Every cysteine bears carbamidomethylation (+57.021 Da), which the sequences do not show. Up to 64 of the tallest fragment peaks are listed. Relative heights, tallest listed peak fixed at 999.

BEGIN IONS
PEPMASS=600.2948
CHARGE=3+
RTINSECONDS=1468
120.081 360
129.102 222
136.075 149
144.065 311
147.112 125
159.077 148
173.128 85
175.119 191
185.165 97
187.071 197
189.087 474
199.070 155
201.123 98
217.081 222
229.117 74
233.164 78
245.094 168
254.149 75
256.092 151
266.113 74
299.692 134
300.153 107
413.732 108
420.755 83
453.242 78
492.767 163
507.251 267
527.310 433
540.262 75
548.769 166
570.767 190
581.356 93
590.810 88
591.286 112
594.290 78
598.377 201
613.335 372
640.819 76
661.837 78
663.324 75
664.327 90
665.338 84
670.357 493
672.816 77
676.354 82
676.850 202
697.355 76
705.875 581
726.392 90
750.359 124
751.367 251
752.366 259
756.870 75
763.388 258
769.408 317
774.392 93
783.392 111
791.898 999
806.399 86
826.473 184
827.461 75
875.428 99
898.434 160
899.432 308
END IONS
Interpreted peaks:
175.12,y1 +R
598.38,y5
299.69,y5++
420.76,y7++ +IE
527.31,y9++ +NV
613.34,y11++ +GD
670.36,y12++ +N
705.88,y13++ +A
763.39,y14++ +D
791.90,y15++ +G
217.08,b2 +DT
581.36,y5-NH3
661.84,y12-NH3++
697.36,y13-NH3++
783.39,y15-NH3++
199.07,b2-H2O
256.09,b3-H2O
189.09,a2
594.29,p-H2O+++
159.08,int. TG
187.07,int. DA
Suggested sequence: DTGDANGDNVIEPGLRR, confident, 99%
Elemental formula: C72H119N25O29 | Theoretical neutral mass: 1797.8606 Da | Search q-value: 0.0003 | Residues the ladder does not order: D1-T2, G7-D8, N9-V10, I11-E12, P13-R16

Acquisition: The digesting enzyme was trypsin. Peptide fragmentation: HCD.